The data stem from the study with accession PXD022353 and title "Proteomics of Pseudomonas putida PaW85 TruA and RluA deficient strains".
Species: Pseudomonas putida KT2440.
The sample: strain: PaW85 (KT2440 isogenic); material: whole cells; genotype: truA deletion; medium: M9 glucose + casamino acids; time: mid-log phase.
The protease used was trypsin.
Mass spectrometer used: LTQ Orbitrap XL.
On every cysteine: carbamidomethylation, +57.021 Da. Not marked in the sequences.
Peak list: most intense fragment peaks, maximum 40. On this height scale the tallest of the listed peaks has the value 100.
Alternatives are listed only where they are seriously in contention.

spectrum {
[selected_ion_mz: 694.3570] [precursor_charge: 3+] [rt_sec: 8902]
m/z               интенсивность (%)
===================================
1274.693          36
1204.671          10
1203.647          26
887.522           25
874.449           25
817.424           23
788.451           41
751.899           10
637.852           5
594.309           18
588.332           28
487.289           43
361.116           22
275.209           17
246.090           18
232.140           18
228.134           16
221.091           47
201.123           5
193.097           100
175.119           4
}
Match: GYINMDIASTQVSITPDKK
Reliability: 99%
Formula: C90H149N23O31S; Calculated monoisotopic mass: 2080.0511 Da; Error: -0.9 ppm; Intensity explained: 91%; Backbone bonds with an ion: 11 of 18; Protein's organism: Pseudomonas putida; Precursor neutral mass: 2080.049 Da; Stretches of unproven order: G1-Y2, D6-I7, S9-Q11, S13-I14, P16-D17
Fragment matches:
275.21 y_2
487.29 y_4
588.33 y_5
788.45 y_7
887.52 y_8
1203.65 y_11
1274.69 y_12
637.85 y_12^2
751.90 y_14^2
817.42 y_15^2
874.45 y_16^2
221.09 b_2
193.10 a_2
201.12 internal SI
228.13 internal IN
246.09 internal NM
361.12 internal NMD